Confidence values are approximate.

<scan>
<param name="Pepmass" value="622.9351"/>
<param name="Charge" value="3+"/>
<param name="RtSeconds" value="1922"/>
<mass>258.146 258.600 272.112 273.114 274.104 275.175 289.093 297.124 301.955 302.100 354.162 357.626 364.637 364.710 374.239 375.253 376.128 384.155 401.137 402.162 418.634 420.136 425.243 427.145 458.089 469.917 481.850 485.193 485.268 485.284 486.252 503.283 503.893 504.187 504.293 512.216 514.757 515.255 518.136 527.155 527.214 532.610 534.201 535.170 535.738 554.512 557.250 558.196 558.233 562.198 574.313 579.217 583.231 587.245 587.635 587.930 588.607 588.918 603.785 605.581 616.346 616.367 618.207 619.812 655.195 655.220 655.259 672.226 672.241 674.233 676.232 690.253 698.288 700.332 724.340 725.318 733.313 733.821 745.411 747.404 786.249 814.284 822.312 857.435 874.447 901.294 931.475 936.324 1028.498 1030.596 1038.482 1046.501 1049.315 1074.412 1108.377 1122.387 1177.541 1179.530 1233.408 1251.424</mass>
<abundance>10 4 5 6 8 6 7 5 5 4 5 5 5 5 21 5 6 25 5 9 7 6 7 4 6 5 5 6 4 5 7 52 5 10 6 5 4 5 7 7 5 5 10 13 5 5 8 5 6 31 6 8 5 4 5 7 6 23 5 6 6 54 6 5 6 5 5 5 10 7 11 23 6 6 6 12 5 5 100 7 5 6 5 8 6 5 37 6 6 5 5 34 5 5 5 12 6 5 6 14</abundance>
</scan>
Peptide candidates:
* DASQC[+57.0215]QMDGEEIEVQK, almost certain
Formula: C73H119N21O32S2; Calculated monoisotopic mass: 1865.7771 Da; Bond coverage: 12 of 15; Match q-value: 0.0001; Taxon: Homo sapiens; Precursor neutral mass: 1865.783 Da; Residues the ladder does not order: D1-S3, Q15-K16
Ion assignments: y_6 at 745.411 | y_5 at 616.367 | y_4 at 503.283 | y_8 at 931.475 | y_9 at 1046.501 | b_5 at 562.198 | b_4-H2O at 384.155 | b_6 at 690.253 | y_3 at 374.239 | b_11 at 1251.424 | b_10 at 1122.387 | y_2-NH3 at 258.146 | b_6-H2O at 672.241 | a_5 at 534.201 | SQC[+57.0215]Q internal at 504.187 | b_4 at 402.162 | y_7-NH3 at 857.435 | b_3 at 274.104 | y_4-NH3 at 486.252 | SQC[+57.0215] internal at 376.128 | b_11-H2O at 1233.408 | b_8 at 936.324 | y_7 at 874.447 | y_10 at 1177.541 | y_9-H2O at 1028.498 | C[+57.0215]QM internal at 420.136 | y_2 at 275.175 | y_12++ iso1 at 733.821 | y_12++ at 733.313 | y_4-H2O at 485.268 | DGE internal at 302.100

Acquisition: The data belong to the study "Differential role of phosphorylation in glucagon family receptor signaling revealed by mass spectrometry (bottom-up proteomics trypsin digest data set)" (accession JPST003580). The sample analysed here came from Homo sapiens. FreeStyle 293-F lysates; anti-FLAG (or streptavidin) enrichment on AssayMap Bravo; reduction, alkylation, trypsin/Lys-C digest; nanoElute C18 80 min gradient on timsTOF Pro, DDA-PASEF and DIA-PASEF; Mascot search and Skyline quantification. The sample: strain: FreeStyle 293-F; material: cells; treatment: vehicle (DMSO); time: 10 min. Peptides were produced with trypsin as the protease.